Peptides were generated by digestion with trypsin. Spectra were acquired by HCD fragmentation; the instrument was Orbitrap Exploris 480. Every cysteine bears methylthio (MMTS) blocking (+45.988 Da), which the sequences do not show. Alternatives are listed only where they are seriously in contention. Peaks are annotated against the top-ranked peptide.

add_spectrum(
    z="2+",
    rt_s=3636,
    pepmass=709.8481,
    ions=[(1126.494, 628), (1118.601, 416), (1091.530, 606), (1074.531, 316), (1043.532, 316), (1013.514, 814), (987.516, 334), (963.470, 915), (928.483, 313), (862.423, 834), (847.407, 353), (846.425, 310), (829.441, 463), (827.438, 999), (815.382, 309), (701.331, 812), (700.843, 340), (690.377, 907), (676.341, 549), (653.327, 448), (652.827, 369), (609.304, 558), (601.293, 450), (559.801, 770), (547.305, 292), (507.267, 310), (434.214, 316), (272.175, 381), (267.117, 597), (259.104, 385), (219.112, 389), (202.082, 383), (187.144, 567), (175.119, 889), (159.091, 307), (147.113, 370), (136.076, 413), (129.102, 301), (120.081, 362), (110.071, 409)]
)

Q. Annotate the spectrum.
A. 175.119 [y1+ +R], 690.377 [y6+], 827.438 [y7+ +H], 1013.514 [y8+ +W], 507.267 [y8++], 609.304 [y10++ +GF], 652.827 [y11++ +S], 202.082 [b2+ +NS], 259.104 [b3+ +G], 700.843 [p-H2O++], 701.331 [p-NH3++], 110.071 [immonium H], 120.081 [immonium F], 159.091 [immonium W], 653.327 [y11++ 13C]

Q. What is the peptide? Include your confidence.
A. NSGFWHSSLIDR
Confidence: confident, 99%
Not ruled out: none in contention
Probable co-eluting peptide: VTQQTWEIMQR (2+), giving 547.305 [y4+], 676.341 [y5+], 862.423 [y6+], 963.470 [y7+], 1091.530 [y8+]